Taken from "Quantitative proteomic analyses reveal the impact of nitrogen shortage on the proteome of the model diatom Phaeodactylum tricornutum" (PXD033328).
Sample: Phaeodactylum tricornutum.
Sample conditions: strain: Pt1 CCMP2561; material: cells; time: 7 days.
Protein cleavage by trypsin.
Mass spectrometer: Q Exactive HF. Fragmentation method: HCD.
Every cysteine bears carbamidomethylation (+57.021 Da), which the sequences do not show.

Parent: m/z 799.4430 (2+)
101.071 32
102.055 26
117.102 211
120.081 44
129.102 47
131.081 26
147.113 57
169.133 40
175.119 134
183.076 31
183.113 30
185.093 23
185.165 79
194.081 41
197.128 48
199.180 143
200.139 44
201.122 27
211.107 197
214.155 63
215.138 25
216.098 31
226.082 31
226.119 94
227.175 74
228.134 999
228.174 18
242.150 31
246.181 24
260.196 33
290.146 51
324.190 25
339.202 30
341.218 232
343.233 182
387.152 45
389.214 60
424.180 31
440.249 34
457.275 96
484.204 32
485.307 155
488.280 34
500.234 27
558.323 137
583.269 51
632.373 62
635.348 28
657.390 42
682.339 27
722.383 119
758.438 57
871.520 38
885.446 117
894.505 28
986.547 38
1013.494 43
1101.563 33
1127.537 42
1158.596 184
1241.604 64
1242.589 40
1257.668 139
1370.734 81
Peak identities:
147.113 y1
246.181 y2
343.233 y3
457.275 y4
558.323 y5
657.390 y6
758.438 y7
871.520 y8
986.547 y9
1101.563 y10
1158.596 y11
1257.668 y12
1370.734 y13
228.134 b2
341.218 b3
129.102 y1-18
440.249 y4-17
211.107 b2-17
324.190 b3-17
200.139 a2
169.133 internal PV-28
183.113 internal TV-18
197.128 internal PV
201.122 internal TV
214.155 internal QI-28
215.138 internal LT
216.098 internal TN
242.150 internal QI
387.152 internal VGDD
101.071 immonium Q
Interpretation: VQIVGDDLTVTNPVK (99%)
Mods: none
Chemical formula: C70H120N18O24
Monoisotopic mass: 1596.8723 Da
Precursor mass error: -0.5 ppm
Explained intensity: 60%
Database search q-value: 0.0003
Residues whose order the peaks leave open: V1-Q2